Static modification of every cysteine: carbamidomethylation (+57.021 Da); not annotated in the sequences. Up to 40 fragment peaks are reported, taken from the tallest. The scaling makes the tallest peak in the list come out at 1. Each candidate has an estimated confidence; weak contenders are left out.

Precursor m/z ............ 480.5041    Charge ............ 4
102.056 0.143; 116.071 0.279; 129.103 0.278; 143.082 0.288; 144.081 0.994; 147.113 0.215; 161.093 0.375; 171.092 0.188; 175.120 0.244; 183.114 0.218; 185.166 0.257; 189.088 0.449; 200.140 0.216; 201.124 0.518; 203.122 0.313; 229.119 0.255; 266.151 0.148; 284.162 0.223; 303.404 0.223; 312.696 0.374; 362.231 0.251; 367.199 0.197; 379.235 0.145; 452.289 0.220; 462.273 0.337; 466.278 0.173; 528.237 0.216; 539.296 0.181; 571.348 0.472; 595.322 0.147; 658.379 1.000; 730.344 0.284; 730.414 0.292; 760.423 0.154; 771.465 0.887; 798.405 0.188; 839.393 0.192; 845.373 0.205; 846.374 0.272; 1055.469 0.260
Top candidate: not identified

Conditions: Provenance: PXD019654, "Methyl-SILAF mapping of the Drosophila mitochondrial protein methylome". Taxonomy: Drosophila melanogaster. Protease used: trypsin. MS2 fragmentation method: HCD.